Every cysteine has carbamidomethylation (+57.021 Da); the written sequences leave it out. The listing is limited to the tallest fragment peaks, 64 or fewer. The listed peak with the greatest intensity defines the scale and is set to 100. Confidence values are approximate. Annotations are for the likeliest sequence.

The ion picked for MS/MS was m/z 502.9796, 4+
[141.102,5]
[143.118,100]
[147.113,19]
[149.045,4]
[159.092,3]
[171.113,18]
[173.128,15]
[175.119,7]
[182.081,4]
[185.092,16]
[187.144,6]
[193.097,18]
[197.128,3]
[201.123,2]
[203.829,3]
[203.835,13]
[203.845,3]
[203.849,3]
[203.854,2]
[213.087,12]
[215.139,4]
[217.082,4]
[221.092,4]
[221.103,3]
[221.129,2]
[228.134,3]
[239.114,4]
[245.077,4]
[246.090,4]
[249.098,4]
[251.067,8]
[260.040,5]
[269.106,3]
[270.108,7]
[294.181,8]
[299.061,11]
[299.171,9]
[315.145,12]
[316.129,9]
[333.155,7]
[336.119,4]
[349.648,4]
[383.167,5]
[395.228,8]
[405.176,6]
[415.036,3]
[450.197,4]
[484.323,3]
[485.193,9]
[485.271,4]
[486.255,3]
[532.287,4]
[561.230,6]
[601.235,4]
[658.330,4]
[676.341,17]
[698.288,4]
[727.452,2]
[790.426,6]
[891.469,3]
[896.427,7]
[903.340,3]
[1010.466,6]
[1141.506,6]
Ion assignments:
143.118 a2+
147.113 y1+
171.113 b2+
185.092 int(PD-CO)
193.097 int(GY-CO)
213.087 int(PD)
221.092 int(GY)
221.103 int(HT-H2O)
239.114 int(HT)
246.090 int(MN)
269.106 int(HM)
270.108 int(PDG)
294.181 y2+
336.119 int(DGY)
383.167 int(GSHT)
395.228 y3+
532.287 y4+
561.230 int(PDGYQ)
658.330 y6-H2O+
676.341 y6+
698.288 int(PDGYQH)
896.427 y8+
1010.466 y9+
1141.506 y10+
Match: GIPDGYQHMNGYGSHTFK
Chance of being right: 0.99
Other contenders: -
Mods: none
Elemental formula: C89H125N25O27S
Intensity explained: 58%
Bond coverage: 9 of 17
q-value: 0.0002
Measured neutral mass: 2007.889 Da
Order not fixed by the main ion series: G1-I2, P3-H8, G11-Y12, G13-S14

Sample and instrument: Proteins were cut into peptides with trypsin. Acquisition instrument: Q Exactive.